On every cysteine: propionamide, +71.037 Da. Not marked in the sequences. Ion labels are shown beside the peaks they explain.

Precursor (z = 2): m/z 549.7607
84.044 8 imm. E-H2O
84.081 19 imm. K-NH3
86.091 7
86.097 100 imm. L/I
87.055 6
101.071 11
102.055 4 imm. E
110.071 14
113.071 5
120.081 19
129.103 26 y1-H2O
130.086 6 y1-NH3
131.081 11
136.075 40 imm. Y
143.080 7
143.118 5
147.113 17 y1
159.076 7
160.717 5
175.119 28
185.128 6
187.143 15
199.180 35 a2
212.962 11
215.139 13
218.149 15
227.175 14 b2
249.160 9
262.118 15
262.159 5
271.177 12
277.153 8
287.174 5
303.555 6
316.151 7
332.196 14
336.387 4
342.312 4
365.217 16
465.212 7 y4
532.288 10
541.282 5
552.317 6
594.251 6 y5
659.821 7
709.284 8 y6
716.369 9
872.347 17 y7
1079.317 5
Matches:
1. LLYDEGCSK, probability 99%
Mods: only the fixed ones
Theoretical neutral mass: 1097.5063 Da
Share of listed intensity explained: 48%
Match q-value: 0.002

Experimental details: Sample origin: Bos taurus. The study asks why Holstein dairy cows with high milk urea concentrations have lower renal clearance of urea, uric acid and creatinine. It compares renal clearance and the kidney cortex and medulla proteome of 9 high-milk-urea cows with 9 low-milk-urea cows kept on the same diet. The sample: strain: German Holstein; material: kidney cortex and medulla; medium: total mixed ration, 15% crude protein. The peptides result from digestion with trypsin. Tandem mass spectra were obtained on Q Exactive HF.